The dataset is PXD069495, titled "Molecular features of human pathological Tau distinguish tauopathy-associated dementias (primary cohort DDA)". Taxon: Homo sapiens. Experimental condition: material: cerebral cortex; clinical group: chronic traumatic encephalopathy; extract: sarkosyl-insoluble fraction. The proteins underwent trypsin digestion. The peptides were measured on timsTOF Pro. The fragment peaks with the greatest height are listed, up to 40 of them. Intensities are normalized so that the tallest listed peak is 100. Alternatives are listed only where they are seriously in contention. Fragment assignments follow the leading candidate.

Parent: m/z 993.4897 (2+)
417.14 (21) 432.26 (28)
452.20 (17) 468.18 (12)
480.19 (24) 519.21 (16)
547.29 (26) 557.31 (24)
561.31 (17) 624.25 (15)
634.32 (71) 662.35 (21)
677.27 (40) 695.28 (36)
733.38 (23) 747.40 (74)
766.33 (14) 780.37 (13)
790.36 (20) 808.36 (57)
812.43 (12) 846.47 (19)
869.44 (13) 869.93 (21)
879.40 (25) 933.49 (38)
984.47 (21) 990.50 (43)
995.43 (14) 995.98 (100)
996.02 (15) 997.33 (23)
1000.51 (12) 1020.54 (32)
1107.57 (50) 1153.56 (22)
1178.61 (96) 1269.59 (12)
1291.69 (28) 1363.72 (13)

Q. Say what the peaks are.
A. 1178.61 y11+, 808.36 b8+, 1107.57 y10+, 677.27 b7-H2O+, 695.28 b7+, 1020.54 y9+, 432.26 y3+, 1291.69 y12+, 879.40 b9+, 480.19 b4+, 733.38 y6+, 662.35 y5+, 869.93 y17++ M+1, 984.47 p-H2O++, 790.36 b8-H2O+, 846.47 y7+, 561.31 y4+, 452.20 a4+, 519.21 b5-H2O+, 624.25 b6+, 780.37 a8+, 869.44 y17++

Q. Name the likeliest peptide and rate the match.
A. TFGC[Propionamide]GSAIASSSLATEWVK
Estimated confidence: confident

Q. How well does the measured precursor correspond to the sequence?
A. Using the theoretical m/z of 993.4855, one obtains an error of +4.2 ppm.

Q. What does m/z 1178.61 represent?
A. It is y11+ at m/z 1178.61: the last 11 residues (ASSSLATEWVK), charge 1+.

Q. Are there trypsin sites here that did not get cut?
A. It has none.